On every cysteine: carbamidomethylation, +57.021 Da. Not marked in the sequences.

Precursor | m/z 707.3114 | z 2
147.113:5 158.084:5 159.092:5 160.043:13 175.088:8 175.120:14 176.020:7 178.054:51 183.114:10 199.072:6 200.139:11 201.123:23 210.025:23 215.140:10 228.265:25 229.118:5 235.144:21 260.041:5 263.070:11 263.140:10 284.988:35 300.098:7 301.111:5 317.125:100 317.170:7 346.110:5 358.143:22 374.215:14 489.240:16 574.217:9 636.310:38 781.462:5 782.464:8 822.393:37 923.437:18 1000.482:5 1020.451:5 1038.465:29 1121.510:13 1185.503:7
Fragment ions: y1 at 175.120; y3 at 374.215; y4 at 489.240; y5 at 636.310; y6 at 822.393; y7 at 923.437; y8 at 1038.465; y9 at 1185.503; b2 at 229.118; y8-H2O at 1020.451; y9-CH4SO at 1121.510; b3-H2O at 358.143; b5-H2O at 574.217; a2 at 201.123; W immonium at 159.092
Top hit: EVM[Oxidation]DTWFDQAR
Posterior probability: 0.99
Next best: none in contention
PTMs: oxidation on M3; Elemental formula: C61H88N16O21S; Monoisotopic mass: 1412.6031 Da; Matched intensity: 39%; Neutral mass: 1412.608 Da; Stretches of unproven order: E1-V2, Q9-A10

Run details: Source organism: Temnothorax nylanderi. The study asks how the cestode Anomotaenia brevis changes its ant intermediate host Temnothorax nylanderi, which lives longer and changes behaviour and colour when infected. Haemolymph proteomes of infected ants and uninfected ants were compared to find parasite-secreted proteins and shifts in host proteins. Digested with trypsin. Recorded with HCD fragmentation (instrument: Q Exactive HF).